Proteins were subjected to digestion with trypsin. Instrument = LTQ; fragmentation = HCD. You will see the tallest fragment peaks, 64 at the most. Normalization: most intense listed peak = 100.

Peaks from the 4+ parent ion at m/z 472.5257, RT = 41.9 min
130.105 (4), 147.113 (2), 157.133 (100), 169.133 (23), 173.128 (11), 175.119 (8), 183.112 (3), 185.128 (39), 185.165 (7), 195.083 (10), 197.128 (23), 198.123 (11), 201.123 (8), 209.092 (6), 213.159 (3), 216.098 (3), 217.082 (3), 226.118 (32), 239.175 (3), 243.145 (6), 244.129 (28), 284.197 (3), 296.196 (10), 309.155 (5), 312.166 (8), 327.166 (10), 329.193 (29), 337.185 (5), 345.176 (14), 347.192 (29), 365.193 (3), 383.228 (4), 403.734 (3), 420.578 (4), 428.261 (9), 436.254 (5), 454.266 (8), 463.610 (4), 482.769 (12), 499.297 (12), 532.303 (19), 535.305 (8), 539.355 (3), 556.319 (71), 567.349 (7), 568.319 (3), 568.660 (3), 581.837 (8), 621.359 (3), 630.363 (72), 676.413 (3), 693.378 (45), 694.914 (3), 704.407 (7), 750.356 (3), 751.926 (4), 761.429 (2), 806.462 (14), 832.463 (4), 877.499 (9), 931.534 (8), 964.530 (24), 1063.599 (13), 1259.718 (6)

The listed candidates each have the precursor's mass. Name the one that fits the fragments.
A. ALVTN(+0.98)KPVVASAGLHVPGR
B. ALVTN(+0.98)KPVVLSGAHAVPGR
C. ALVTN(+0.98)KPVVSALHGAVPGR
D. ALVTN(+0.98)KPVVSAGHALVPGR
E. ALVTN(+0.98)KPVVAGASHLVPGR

C = ALVTN(+0.98)KPVVSALHGAVPGR. Per candidate, the matched b and y ions number 18 for A, 18 for B, 23 for C, 19 for D and 17 for E.

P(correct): 90%
Labelled peaks:
mz,ion
175.12,y1
329.19,y3
428.26,y4
499.30,y5
556.32,y6
693.38,y7
347.19,y7++
806.46,y8
403.73,y8++
877.50,y9
964.53,y10
482.77,y10++
1063.60,y11
532.30,y11++
581.84,y12++
1259.72,y13
630.36,y13++
420.58,y13+++
751.93,y15++
535.31,y16+++
568.32,y17+++
185.13,b2
284.20,b3
312.17,y3-NH3
621.36,y13-H2O++
157.13,a2
169.13,PV-CO internal
173.13,VT-CO internal
183.11,VT-H2O internal
185.17,LV-CO internal
197.13,PV internal
201.12,VT internal
213.16,LV internal
217.08,TN(+0.98) internal
244.13,N(+0.98)K internal
296.20,PVV internal
327.17,TN(+0.98)K-H2O internal
345.18,TN(+0.98)K internal
365.19,HGAV internal
383.23,PVVS internal
454.27,PVVSA internal
567.35,PVVSAL internal